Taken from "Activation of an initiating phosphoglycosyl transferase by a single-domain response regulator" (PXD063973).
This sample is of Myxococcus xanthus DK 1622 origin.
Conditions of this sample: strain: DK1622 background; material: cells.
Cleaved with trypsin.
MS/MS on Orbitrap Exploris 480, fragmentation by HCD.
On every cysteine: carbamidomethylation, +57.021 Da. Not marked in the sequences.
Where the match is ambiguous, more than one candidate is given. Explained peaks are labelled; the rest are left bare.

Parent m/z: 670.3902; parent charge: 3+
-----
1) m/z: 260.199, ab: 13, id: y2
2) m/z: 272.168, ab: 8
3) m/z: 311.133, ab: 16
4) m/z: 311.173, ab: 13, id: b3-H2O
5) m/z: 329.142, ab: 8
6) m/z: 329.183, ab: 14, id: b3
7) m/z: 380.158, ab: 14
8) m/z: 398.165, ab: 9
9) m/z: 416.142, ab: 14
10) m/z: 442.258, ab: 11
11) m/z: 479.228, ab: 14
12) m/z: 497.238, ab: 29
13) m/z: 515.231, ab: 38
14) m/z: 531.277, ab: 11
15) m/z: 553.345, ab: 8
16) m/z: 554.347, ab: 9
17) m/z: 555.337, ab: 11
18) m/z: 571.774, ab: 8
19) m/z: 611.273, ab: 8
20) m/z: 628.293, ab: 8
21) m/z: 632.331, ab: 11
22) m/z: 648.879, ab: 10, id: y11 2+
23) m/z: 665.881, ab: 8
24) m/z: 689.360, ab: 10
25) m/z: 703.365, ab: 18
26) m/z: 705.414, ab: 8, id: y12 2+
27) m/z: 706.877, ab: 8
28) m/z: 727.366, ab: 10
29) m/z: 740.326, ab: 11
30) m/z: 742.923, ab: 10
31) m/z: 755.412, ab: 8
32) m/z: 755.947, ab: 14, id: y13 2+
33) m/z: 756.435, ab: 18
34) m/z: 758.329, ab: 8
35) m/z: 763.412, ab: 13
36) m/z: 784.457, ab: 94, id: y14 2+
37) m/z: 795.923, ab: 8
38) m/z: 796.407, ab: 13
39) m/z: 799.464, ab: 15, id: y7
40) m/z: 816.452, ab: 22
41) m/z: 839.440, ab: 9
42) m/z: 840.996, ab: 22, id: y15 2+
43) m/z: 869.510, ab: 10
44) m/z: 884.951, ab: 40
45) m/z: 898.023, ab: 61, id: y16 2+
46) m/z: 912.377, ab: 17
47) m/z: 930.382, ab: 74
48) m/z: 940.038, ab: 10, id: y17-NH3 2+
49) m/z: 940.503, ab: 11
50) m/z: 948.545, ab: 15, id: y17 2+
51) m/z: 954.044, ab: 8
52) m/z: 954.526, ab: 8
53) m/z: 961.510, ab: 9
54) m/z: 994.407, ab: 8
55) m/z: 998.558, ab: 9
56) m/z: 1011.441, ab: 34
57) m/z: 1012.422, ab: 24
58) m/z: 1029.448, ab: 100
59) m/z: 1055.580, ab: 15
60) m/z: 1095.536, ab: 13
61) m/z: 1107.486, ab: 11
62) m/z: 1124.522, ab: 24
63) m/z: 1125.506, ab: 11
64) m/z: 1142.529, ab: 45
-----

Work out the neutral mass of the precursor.
In daltons, 2008.149, from (m/z − 1.00728) × 3.

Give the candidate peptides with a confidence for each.
LTNLGTLVELRPALEELK
Match probability: 99%
Not ruled out: n/a

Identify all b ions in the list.
b3.

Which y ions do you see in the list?
y2, y7, y11, y12, y13, y14, y15, y16 and y17.

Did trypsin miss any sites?
The peptide contains none.

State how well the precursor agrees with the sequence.
The computed m/z is 670.3929; the error is therefore -4.0 ppm.